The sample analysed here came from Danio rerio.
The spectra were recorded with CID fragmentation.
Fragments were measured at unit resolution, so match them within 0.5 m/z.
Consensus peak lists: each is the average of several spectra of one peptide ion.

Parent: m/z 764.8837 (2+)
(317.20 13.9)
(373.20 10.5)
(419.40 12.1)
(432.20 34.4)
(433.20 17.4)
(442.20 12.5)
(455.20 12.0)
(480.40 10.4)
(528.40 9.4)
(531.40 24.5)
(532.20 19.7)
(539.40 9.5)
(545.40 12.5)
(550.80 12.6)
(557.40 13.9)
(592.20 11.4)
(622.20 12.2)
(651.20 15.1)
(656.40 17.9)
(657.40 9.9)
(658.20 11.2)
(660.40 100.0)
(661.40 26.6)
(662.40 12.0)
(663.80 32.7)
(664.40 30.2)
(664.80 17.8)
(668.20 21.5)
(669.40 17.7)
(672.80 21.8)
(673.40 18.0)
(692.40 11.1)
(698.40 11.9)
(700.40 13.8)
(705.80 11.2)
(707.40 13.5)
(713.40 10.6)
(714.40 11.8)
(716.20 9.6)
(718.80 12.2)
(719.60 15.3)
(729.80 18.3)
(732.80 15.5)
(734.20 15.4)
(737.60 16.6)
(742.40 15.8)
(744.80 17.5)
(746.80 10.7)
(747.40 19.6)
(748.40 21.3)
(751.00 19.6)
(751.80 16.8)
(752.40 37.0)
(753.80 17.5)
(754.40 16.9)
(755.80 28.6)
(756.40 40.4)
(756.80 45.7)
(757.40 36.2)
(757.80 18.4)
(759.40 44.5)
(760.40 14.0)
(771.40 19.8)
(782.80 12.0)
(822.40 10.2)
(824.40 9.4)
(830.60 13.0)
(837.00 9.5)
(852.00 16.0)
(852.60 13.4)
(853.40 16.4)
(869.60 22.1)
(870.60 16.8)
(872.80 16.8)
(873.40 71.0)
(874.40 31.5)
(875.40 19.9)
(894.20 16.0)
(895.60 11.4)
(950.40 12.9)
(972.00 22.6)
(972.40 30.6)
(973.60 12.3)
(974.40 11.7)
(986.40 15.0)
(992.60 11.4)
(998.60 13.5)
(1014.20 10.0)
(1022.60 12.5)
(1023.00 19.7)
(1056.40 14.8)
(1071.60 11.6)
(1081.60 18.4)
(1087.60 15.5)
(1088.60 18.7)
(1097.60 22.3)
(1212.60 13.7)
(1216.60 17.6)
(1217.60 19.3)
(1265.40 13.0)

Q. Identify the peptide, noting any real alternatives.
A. IAQEDVNVEVDAAR
Match probability: 99%

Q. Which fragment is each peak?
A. 317.20 -> y3, 432.20 -> y4, 531.40 -> y5, 660.40 -> y6, 759.40 -> y7, 873.40 -> y8, 972.40 -> y9, 1087.60 -> y10, 1216.60 -> y11, 442.20 -> b4, 557.40 -> b5, 656.40 -> b6, 869.60 -> b8, 998.60 -> b9, 1097.60 -> b10, 1212.60 -> b11, 539.40 -> b5-H2O, 752.40 -> b7-H2O, 756.80 -> prec-NH3++, 657.40 -> b6 M+1, 661.40 -> y6 M+1, 760.40 -> y7 M+1, 874.40 -> y8 M+1, 973.60 -> y9 M+1

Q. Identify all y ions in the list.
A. y3, y4, y5, y6, y7, y8, y9, y10 and y11.

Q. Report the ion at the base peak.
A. m/z 660.40 represents y6, namely the last 6 residues (EVDAAR), charge 1+.

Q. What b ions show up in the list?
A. b4, b5, b6, b8, b9, b10 and b11.